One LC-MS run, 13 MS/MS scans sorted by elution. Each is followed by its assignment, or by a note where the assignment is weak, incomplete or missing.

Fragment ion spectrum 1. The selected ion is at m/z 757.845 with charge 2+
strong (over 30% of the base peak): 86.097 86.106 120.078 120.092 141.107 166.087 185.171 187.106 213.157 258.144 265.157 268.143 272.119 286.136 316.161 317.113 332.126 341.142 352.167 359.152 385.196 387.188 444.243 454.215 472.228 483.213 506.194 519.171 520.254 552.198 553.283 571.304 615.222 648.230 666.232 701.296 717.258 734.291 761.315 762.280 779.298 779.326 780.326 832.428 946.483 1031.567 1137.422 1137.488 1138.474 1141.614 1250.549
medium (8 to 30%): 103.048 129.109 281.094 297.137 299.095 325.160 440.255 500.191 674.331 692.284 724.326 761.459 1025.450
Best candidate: FSDSNDISVGDLVF
ID confidence: 0.85
Bonds covered: 5 of 13; Peptide ends: one end was not made by the enzyme; Residues whose order the peaks leave open: F1-D6, S8-D11
Fragment ions: 86.097 is immonium L/I, 120.078 is immonium F, 166.087 is y1, 265.157 is y2, 317.113 is internal DSN, 332.126 is b3-H2O, 648.230 is b6-H2O, 666.232 is b6, 761.315 is b7-H2O, 762.280 is b7-NH3, 779.326 is b7, 946.483 is y9-H2O, 1137.488 is b11, 1250.549 is b12

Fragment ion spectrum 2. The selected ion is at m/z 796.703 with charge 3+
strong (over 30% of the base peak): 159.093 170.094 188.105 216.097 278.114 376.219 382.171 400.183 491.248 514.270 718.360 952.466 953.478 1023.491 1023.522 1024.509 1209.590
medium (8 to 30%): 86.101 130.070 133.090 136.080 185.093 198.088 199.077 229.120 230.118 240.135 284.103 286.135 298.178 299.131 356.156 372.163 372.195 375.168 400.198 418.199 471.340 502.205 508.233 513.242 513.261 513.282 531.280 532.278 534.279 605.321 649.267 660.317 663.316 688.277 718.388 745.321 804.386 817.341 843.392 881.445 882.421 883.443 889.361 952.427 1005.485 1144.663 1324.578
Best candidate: [Carbamidomethyl]-SATTLFGSGWNWAAYNLDTQK
ID confidence: 0.70
Fragment ions: 159.093 is immonium W, 188.105 is a2, 198.088 is b2-H2O, 216.097 is b2, 299.131 is b3-H2O, 376.219 is y3, 400.183 is b4-H2O, 418.199 is b4, 491.248 is y4, 513.261 is b5-H2O, 531.280 is b5, 718.360 is y6, 804.386 is b8-H2O, 881.445 is y7, 952.466 is y8, 1005.485 is y9-H2O, 1023.522 is y9, 1209.590 is y10

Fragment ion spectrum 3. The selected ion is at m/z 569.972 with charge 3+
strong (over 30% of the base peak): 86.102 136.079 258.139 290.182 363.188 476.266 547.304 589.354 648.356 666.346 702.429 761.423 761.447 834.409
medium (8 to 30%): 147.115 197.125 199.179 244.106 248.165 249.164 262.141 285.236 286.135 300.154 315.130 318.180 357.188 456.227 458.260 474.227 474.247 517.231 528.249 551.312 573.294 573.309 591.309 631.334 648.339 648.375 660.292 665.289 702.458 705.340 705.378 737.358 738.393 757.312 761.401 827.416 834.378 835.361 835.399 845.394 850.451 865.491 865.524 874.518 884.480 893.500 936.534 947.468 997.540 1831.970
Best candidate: [Carbamidomethyl]-LFSSVNEIITAIDTK
ID confidence: 0.65
Fragment ions: 147.115 is y1, 248.165 is y2, 290.182 is a2, 300.154 is internal AID, 318.180 is b2, 363.188 is y3, 458.260 is y4-H2O, 474.227 is b4-H2O, 476.266 is y4, 547.304 is y5, 573.309 is b5-H2O, 591.309 is b5, 631.334 is y6-NH3, 648.356 is y6, 761.447 is y7, 834.409 is b7, 874.518 is y8, 947.468 is b8

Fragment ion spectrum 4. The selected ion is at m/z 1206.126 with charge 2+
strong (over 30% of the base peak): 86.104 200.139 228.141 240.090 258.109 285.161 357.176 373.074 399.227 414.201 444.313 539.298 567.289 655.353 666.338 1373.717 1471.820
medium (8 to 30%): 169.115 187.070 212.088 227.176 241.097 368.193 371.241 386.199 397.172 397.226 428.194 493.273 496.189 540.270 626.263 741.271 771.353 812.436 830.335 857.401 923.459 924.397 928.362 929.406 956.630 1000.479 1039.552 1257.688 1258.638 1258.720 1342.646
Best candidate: [Carbamidomethyl]-GLGEIGVEQVDADDTQALVALIK
ID confidence: 0.35
Fragment ions: 200.139 is a2, 228.141 is b2, 285.161 is b3, 399.227 is internal EIGV, 414.201 is b4, 444.313 is y4, 812.436 is b8, 923.459 is b9-NH3, 956.630 is y9, 1039.552 is b10, 1257.688 is y12, 1471.820 is y14

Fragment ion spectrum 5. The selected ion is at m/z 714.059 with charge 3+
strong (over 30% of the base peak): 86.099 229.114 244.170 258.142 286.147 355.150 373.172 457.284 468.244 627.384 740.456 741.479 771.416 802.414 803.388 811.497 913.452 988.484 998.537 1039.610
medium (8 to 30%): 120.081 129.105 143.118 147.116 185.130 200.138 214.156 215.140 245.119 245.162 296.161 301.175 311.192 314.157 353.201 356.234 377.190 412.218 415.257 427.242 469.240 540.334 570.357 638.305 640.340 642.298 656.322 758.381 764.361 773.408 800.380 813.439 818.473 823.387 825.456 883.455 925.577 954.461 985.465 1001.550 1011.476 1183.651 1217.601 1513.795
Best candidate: not identified

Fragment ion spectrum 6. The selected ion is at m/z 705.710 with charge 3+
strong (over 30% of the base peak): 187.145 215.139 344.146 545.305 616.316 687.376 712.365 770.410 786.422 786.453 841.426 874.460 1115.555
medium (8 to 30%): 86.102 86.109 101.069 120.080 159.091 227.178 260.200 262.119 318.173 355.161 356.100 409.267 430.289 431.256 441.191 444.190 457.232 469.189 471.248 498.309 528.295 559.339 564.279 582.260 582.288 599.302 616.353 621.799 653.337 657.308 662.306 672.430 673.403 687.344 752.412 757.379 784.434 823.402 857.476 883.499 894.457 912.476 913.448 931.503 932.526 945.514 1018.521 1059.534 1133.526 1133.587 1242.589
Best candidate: TILVVDEIVDSGN[Deamidated]SLEAVLK
ID confidence: 0.60
Fragment ions: 187.145 is a2, 215.139 is b2, 260.200 is y2, 559.339 is y5, 672.430 is y6, 752.412 is b7-H2O, 857.476 is y8-NH3, 883.499 is b8, 894.457 is y17++, 931.503 is y9, 1115.555 is y11-H2O, 1133.587 is y11

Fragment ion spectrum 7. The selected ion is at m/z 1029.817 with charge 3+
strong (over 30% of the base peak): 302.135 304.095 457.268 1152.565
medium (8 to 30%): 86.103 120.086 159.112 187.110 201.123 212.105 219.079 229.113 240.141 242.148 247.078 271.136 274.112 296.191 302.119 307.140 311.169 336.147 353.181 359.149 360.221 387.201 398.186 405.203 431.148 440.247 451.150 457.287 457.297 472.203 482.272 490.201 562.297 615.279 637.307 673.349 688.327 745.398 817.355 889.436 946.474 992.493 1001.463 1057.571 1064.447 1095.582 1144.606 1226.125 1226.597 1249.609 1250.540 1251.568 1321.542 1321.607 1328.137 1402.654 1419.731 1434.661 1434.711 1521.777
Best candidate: SVDMGFFS[Formyl]GIQLAGETFQSTLRDDPNVK
ID confidence: 0.35
Fragment ions: 159.112 is a2, 187.110 is b2, 302.135 is b3, 304.095 is internal DMG, 360.221 is y3, 440.247 is y4-NH3, 457.268 is y4, 490.201 is b5, 889.436 is y16++, 1057.571 is y9, 1144.606 is y10, 1152.565 is y21++, 1226.125 is y22++, 1249.609 is b23-H2O++, 1328.137 is y24++, 1419.731 is y12

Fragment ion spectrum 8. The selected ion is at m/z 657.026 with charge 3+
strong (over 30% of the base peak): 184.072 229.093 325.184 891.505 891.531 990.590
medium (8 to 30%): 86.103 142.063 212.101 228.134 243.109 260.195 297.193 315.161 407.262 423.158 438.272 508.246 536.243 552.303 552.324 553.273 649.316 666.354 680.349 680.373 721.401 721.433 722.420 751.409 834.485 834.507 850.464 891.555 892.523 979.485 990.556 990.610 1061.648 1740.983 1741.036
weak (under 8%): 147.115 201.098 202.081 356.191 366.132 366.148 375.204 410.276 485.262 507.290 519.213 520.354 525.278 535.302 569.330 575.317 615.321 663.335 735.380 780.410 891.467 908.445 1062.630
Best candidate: [Carbamidomethyl]-GNPGGLLNQAVGLSNLFIK
ID confidence: 0.70
Fragment ions: 147.115 is y1, 184.072 is internal SN-H2O, 201.098 is a2, 202.081 is internal SN, 212.101 is internal NP, 228.134 is internal LN, 229.093 is b2, 243.109 is internal NQ, 260.195 is y2, 325.184 is internal PGGL, 356.191 is internal LNQ, 366.148 is b4-NH3, 375.204 is internal NLF, 407.262 is y3, 423.158 is b5-NH3, 438.272 is internal PGGLL, 520.354 is y4, 525.278 is a6, 536.243 is b6-NH3, 553.273 is b6, 666.354 is b7, 721.433 is y6, 780.410 is b8, 834.507 is y7, 891.531 is y8, 908.445 is b9, 979.485 is b10, 990.590 is y9, 1061.648 is y10, 1740.983 is y17

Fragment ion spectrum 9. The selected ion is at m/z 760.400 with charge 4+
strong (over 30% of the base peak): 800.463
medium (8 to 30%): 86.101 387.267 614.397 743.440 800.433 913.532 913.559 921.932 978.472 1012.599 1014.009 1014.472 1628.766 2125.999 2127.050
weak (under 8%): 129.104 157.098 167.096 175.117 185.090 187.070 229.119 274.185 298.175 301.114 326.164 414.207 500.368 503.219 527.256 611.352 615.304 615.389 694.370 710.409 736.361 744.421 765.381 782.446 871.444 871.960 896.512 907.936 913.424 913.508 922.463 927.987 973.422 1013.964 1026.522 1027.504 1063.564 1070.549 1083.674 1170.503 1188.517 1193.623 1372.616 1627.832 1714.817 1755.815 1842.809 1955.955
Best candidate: unidentified

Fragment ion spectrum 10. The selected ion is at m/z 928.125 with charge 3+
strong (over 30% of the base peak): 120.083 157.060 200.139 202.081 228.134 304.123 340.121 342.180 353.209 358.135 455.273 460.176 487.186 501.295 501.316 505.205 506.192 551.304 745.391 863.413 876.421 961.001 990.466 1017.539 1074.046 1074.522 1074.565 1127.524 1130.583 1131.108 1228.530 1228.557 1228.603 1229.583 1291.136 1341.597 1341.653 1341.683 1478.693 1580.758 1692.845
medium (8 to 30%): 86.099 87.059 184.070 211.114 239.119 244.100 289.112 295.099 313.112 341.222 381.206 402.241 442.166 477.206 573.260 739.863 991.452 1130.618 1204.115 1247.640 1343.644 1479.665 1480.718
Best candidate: [Carbamidomethyl]-GSSSFLNLNILTHLTHNMEDVLNR
ID confidence: 0.70
Fragment ions: 86.099 is immonium L/I, 120.083 is immonium F, 184.070 is b2-H2O, 202.081 is b2, 289.112 is b3, 358.135 is b4-H2O, 402.241 is y3, 501.316 is y4, 505.205 is b5-H2O, 739.863 is y12++, 745.391 is y6, 863.413 is b8, 876.421 is y7, 990.466 is y8, 1074.046 is y18++, 1127.524 is y9, 1130.583 is y19++, 1204.115 is y20++, 1228.557 is y10, 1247.640 is b22++, 1341.653 is y11, 1478.693 is y12, 1692.845 is y14

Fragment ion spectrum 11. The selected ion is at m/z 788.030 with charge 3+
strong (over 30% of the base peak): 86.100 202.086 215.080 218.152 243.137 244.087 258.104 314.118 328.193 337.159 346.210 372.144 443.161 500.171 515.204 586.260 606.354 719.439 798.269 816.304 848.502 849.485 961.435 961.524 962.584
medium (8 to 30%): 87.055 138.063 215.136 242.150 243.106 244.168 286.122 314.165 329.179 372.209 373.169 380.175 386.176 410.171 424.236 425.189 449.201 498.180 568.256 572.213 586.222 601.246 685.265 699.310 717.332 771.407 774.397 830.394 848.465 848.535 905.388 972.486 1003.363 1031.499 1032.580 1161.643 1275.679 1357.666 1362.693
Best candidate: C[Pyro-carbamidomethyl]VAEGANMPSSNEAIELFLQAK
ID confidence: 0.70
Fragment ions: 87.055 is immonium N, 218.152 is y2, 286.122 is a3, 314.118 is b3, 329.179 is y3-NH3, 346.210 is y3, 443.161 is b4, 606.354 is y5, 685.265 is b7, 719.439 is y6, 816.304 is b8, 848.502 is y7, 1161.643 is y10, 1275.679 is y11

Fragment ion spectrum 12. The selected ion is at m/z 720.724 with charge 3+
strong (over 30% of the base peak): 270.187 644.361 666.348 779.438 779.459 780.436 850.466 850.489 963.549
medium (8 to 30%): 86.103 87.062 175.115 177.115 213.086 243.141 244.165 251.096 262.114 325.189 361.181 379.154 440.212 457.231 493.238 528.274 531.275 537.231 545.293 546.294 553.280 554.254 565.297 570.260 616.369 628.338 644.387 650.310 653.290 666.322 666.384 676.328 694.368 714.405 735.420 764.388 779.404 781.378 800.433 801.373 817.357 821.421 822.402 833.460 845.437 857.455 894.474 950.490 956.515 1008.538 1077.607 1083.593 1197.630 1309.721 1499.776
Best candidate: VAVFNLPDLNNLAITNYIR
ID confidence: 0.65
Other possibilities: VAVFDLPNLNNLAITNYIR (confidence 0.20)
More than one peptide fits the precursor and some of the fragments.
Fragment ions (first sequence): 325.189 is internal NLP, 440.212 is internal NLPD, 554.254 is internal PDLNN, 644.361 is y11-NH3++, 644.387 is b6, 666.348 is y5, 779.438 is y6, 833.460 is y7-NH3, 850.489 is y7, 963.549 is y8, 1077.607 is y9, 1083.593 is b10, 1197.630 is b11, 1499.776 is y13-NH3

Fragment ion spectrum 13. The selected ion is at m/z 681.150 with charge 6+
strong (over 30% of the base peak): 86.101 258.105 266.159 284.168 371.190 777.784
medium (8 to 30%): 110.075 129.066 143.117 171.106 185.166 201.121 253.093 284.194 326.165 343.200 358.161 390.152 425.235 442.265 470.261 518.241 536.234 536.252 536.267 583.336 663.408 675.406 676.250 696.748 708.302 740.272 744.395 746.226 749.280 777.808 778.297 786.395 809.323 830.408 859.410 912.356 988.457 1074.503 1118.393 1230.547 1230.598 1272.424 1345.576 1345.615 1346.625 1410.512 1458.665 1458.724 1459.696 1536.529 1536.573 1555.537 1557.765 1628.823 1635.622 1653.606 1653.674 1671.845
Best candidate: GAEIVLDGVEYMVLELEDILGIVGSGSC[Carbamidomethyl]C[Carbamidomethyl]HTNS[Formyl]HDHK
ID confidence: 0.20
Other possibilities: GAEIVLDGVEYMVLELEDILGIVGSGS[Formyl]C[Carbamidomethyl]C[Carbamidomethyl]HTNSHDHK (confidence 0.20)
Too few site-determining ions to place the modification firmly.
Fragment ions (first sequence): 129.066 is b2, 258.105 is b3, 266.159 is y2-H2O, 284.168 is y2, 284.194 is internal ILG, 371.190 is b4, 470.261 is b5, 518.241 is y4-H2O, 536.252 is y4, 583.336 is b6, 696.748 is y11-H2O++, 777.784 is y13++, 912.356 is y16++, 1410.512 is y11, 1536.573 is y13-H2O

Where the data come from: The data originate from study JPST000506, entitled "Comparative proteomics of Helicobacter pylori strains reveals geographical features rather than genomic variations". Recorded for this sample: organism: Helicobacter pylori. Proteins were digested with trypsin.